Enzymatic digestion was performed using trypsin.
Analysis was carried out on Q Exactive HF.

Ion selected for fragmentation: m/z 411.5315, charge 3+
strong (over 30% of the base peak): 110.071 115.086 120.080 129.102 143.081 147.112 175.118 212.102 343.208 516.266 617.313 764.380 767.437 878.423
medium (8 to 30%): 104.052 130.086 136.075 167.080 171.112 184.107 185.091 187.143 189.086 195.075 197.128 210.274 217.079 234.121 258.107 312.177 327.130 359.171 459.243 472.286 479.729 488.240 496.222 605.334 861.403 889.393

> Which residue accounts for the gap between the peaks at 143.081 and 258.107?
The two peaks differ by 115.026; this matches aspartate (D), residue mass 115.027.

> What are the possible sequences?
AADPNFTGFHR [almost certain]

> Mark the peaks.
ion	m/z
y1	175.12
y2	312.18
y3	459.24
y4	516.27
y5	617.31
y6	764.38
y7	878.42
y8++	488.24
b2	143.08
b3	258.11
y7-NH3	861.40
y8-NH3++	479.73
a2	115.09
PN-CO internal	184.11
PN internal	212.10
DPN internal	327.13
PNF internal	359.17
immonium H	110.07
immonium F	120.08